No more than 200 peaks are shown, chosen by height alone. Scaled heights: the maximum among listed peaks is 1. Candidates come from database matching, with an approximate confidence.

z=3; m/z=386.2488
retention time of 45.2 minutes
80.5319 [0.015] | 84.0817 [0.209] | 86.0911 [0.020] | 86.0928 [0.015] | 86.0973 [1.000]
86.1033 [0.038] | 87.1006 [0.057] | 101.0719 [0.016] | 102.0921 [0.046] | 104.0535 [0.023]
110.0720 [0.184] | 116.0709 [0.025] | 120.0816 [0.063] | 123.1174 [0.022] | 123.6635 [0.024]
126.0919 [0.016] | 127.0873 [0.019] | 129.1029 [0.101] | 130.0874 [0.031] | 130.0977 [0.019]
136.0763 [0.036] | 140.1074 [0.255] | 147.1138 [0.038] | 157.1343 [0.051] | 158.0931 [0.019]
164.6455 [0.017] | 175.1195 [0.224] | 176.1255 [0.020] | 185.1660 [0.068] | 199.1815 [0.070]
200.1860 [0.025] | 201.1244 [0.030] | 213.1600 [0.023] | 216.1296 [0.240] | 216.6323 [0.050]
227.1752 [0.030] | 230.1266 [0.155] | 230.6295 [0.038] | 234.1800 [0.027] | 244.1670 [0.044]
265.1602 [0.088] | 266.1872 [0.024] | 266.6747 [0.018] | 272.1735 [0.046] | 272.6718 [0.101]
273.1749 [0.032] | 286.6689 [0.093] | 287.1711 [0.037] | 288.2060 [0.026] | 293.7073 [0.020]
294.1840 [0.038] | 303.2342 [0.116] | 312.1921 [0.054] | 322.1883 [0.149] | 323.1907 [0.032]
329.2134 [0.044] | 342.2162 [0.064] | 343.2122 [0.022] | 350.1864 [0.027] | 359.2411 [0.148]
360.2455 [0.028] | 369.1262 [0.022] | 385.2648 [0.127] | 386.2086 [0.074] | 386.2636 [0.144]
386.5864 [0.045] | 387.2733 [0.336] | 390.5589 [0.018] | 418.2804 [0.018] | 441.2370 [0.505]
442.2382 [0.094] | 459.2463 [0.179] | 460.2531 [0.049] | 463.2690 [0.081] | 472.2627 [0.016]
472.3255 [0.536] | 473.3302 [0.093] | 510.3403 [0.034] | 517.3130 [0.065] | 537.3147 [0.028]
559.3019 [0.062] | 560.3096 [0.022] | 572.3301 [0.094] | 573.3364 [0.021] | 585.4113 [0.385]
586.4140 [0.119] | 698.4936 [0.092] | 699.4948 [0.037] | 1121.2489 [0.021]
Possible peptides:
1. HK(+56.03)HLLIK(+56.03)R - 0.90
Molecular formula: C54H93N17O11
Explained intensity: 58%
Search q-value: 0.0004
From protein: Dynactin subunit 4 (DCTN4, Q9UJW0)
Protein's organism: Homo sapiens
Measured neutral mass: 1155.725 Da
Residues whose order the peaks leave open: none
Assignments:
m/z 86.0973: imm. L/I
m/z 87.1006: imm. L/I isotope
m/z 110.0720: imm. H
m/z 158.0931: y1-NH3
m/z 175.1195: y1
m/z 199.1815: LL-CO internal
m/z 200.1860: LL-CO internal isotope
m/z 227.1752: LL internal
m/z 230.1266: b3(2+)
m/z 230.6295: b3(2+) isotope
m/z 286.6689: b4(2+)
m/z 287.1711: b4(2+) isotope
m/z 322.1883: b2
m/z 323.1907: b2 isotope
m/z 342.2162: y2-NH3
m/z 343.2122: b5(2+)
m/z 359.2411: y2
m/z 360.2455: y2 isotope
m/z 418.2804: y6(2+)
m/z 441.2370: b3-H2O
m/z 442.2382: b3-H2O isotope
m/z 459.2463: b3
m/z 460.2531: b3 isotope
m/z 472.3255: y3
m/z 473.3302: y3 isotope
m/z 510.3403: y7(2+)
m/z 572.3301: b4
m/z 573.3364: b4 isotope
m/z 585.4113: y4
m/z 586.4140: y4 isotope
m/z 698.4936: y5
m/z 699.4948: y5 isotope

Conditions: Material from Homo sapiens was analysed. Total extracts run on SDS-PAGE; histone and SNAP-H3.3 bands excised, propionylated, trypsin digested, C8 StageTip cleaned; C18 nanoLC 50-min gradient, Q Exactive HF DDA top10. Experimental condition: strain: U2OS; material: cells (histone gel bands from total extract). The proteins had been digested by trypsin. Data were collected with HCD fragmentation on Q Exactive HF.